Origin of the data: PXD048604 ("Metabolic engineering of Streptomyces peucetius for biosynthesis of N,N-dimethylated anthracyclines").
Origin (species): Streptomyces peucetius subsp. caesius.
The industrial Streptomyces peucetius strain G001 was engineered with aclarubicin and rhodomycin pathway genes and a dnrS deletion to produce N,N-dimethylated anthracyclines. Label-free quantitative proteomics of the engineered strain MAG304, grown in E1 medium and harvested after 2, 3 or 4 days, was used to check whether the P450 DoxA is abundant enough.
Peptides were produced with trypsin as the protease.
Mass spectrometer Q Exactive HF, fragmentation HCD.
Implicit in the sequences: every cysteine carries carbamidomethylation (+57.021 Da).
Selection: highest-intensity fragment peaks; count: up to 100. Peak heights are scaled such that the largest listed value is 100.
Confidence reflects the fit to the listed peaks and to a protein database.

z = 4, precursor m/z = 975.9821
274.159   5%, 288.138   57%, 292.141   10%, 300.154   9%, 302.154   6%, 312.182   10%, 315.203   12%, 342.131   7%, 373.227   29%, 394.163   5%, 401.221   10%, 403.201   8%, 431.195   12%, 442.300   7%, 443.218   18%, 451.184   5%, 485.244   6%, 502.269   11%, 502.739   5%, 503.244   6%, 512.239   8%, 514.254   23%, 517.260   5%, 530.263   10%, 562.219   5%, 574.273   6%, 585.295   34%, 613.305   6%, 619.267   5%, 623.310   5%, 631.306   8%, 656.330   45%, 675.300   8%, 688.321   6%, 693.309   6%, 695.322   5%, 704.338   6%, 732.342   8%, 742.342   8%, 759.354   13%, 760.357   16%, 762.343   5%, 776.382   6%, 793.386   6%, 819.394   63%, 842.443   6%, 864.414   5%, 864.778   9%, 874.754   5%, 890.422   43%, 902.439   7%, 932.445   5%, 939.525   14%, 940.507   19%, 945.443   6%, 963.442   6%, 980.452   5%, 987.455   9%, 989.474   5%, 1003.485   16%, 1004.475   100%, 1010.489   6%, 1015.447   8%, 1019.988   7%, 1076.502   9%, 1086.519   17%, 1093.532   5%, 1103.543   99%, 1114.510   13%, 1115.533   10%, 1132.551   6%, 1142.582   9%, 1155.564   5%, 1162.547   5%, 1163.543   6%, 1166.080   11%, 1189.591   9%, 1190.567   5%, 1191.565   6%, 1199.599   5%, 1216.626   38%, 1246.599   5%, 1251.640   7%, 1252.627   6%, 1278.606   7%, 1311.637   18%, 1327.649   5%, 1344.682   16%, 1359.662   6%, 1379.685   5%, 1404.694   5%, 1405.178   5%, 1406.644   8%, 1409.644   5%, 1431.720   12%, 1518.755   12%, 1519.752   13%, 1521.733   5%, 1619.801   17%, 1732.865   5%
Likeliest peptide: VMGIETEYGISVPGHPNANAMLTSSQIVNAYAAAMHR
Conf.: confident
Also possible: none
Modified residues: none
Chemical formula: C168H266N48O53S3
Precursor error: +6.0 ppm
Bond coverage: 24 of 36
Measured neutral mass: 3899.899 Da
Stretches of unproven order: V1-G3, Y8-G9, S11-V12, P13-H15, P16-M21, H36-R37
Fragment annotation: 288.138 [b3], 292.141 [internal PGH], 300.154 [internal GIE], 302.154 [internal MGI], 312.182 [y2], 373.227 [a4], 394.163 [internal TEY], 401.221 [b4], 431.195 [internal MGIE], 443.218 [y3], 451.184 [internal TEYG], 502.269 [a5], 502.739 [y9++], 503.244 [y9++ iso1], 514.254 [y4], 530.263 [b5], 574.273 [internal PGHPNA], 585.295 [y5], 613.305 [b6-H2O], 631.306 [b6], 656.330 [y6], 742.342 [b7-H2O], 760.357 [b7], 819.394 [y7], 874.754 [y25+++], 890.422 [y8], 980.452 [b9], 987.455 [y9-NH3], 1004.475 [y9], 1010.489 [b20-H2O++], 1076.502 [b21-NH3++], 1086.519 [y10-NH3], 1093.532 [b10], 1103.543 [y10], 1132.551 [b22-H2O++], 1162.547 [b11-H2O], 1163.543 [b11-H2O iso1], 1166.080 [y22++], 1199.599 [y11-NH3], 1216.626 [y11], 1311.637 [y25++], 1327.649 [y12-NH3], 1344.682 [y12], 1404.694 [y27++], 1431.720 [y13], 1518.755 [y14], 1519.752 [y14 iso1], 1619.801 [y15], 1732.865 [y16]